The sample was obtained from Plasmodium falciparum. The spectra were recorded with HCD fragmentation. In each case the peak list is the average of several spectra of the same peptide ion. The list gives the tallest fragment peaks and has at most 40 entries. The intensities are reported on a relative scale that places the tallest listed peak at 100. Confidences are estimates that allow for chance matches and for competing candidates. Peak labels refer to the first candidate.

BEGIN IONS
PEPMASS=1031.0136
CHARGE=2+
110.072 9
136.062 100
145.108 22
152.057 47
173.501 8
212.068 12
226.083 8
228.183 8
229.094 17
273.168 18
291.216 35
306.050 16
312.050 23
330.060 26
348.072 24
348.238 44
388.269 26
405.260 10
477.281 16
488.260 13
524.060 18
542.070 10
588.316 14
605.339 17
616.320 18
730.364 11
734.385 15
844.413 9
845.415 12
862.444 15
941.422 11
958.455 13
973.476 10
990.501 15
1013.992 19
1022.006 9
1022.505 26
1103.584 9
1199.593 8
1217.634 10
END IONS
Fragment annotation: 291.216 y1, 348.238 y2, 477.281 y3, 605.339 y4, 734.385 y5, 862.444 y6, 990.501 y7, 1103.584 y8, 1217.634 y9, 273.168 b1, 488.260 b3, 616.320 b4, 730.364 b5, 844.413 b6, 958.455 b7, 1199.593 b9, 588.316 y4-NH3, 845.415 y6-NH3, 973.476 y7-NH3, 941.422 b7-NH3, 1022.006 p-H2O++, 1022.505 p-NH3++, 229.094 int. NN, 145.108 intact tag
Possible identities: {"[iTRAQ4plex]-QTNQNNNLQQEQEGK[iTRAQ4plex]": "99%"}
Chemical formula: C77[13C]6H137N27[15N]2O32 | Explained intensity: 52%